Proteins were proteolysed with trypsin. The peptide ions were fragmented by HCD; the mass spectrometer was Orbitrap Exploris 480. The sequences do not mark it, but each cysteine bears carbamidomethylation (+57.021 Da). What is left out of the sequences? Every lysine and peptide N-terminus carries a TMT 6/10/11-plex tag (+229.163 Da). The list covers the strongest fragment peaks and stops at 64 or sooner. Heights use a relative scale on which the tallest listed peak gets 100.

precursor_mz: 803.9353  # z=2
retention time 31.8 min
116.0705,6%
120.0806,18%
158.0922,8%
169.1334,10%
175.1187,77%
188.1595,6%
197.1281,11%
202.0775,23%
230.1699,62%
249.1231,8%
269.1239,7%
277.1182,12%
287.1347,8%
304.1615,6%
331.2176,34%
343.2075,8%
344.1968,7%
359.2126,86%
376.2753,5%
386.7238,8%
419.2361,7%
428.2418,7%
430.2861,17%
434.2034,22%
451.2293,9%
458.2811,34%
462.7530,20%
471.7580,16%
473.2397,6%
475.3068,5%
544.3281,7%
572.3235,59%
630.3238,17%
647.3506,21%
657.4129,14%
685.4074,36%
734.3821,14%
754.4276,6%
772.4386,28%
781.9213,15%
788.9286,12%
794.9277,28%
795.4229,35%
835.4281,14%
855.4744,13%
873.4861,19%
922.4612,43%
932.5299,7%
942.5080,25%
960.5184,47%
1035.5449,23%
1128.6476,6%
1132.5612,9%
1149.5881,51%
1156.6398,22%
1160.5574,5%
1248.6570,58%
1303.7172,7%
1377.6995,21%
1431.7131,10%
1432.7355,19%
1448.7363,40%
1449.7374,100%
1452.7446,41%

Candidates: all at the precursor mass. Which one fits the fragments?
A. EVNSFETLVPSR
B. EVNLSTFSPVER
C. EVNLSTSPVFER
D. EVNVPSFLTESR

Candidate C. Match counts for b and y ions: 8 for A, 16 for B, 19 for C and 9 for D.

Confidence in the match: confident
Peak annotations: {"359.2126": "b1+", "175.1187": "y1+", "230.1699": "whole tag", "572.3235": "b3+", "1248.6570": "y11+", "1149.5881": "y10+", "960.5184": "b7+", "922.4612": "y8+", "685.4074": "b4+", "795.4229": "precursor-NH3++", "331.2176": "a1+", "458.2811": "b2+", "794.9277": "precursor-H2O++", "772.4386": "b5+", "942.5080": "b7-H2O+", "1035.5449": "y9+", "434.2034": "y3-NH3+", "1156.6398": "b9+", "647.3506": "y5+", "873.4861": "b6+", "120.0806": "imm. F", "430.2861": "a2+", "630.3238": "y5-NH3+", "657.4129": "a4+", "734.3821": "y6+", "835.4281": "y7+", "855.4744": "b6-H2O+", "277.1182": "int(FE)", "197.1281": "int(PV)", "169.1334": "int(PV-CO)", "451.2293": "y3+", "1132.5612": "y10-NH3+", "287.1347": "y2-NH3+", "158.0922": "y1-NH3+", "249.1231": "int(FE-CO)", "932.5299": "a7+", "344.1968": "int(PVF)", "544.3281": "a3+", "1303.7172": "b10+", "304.1615": "y2+", "754.4276": "b5-H2O+", "1128.6476": "a9+", "473.2397": "int(PVFE)"}